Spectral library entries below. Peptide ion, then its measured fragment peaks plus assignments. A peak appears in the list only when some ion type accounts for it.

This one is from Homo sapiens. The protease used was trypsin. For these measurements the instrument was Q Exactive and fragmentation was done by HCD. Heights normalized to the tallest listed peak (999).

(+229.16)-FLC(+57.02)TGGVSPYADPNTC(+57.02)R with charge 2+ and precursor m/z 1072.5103
158.092 29 "y1-NH3"; 175.119 97 "y1"; 212.103 59 "int(PN)"; 230.170 295 "intact tag"; 262.086 24 "int(C(+57.02)T)"; 313.151 48 "int(PNT)"; 318.123 43 "y2-NH3"; 335.150 38 "y2"; 349.244 118 "a1"; 377.239 258 "b1"
419.171 35 "y3-NH3"; 436.198 28 "y3"; 447.188 41 "int(PYAD)"; 462.329 43 "a2"; 473.182 23 "int(PNTC(+57.02))"; 490.324 119 "b2"; 533.215 35 "y4-NH3"; 622.361 43 "a3"; 629.283 25 "y5-H2O"; 630.268 112 "y5-NH3"
647.294 999 "y5"; 650.355 70 "b3"; 723.407 19 "a4"; 751.402 33 "b4"; 808.424 43 "b5"; 865.446 119 "b6"; 936.520 55 "a7"; 964.515 56 "b7"; 1051.546 54 "b8"
Probability: 99%

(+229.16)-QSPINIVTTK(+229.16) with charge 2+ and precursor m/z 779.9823
228.135 66 "int(IN)"; 230.171 999 "intact tag"; 325.187 167 "int(PIN)"; 330.234 308 "a1"; 358.230 630 "b1"; 376.277 348 "y1"; 412.220 99 "int(SPIN)"; 417.267 224 "a2"; 438.271 111 "int(PINI)"; 445.262 570 "b2"
477.325 248 "y2"; 578.372 586 "y3"; 627.405 89 "a4"; 655.399 177 "b4"; 677.441 411 "y4"; 741.448 71 "a5"; 769.443 493 "b5"; 771.471 151 "precursor-NH3²⁺"; 790.525 141 "y5"; 854.532 140 "a6"
882.527 292 "b6"; 904.568 207 "y6"; 981.596 216 "b7"; 1082.644 91 "b8"; 1114.705 304 "y8"; 1201.736 214 "y9"
Probability: 99%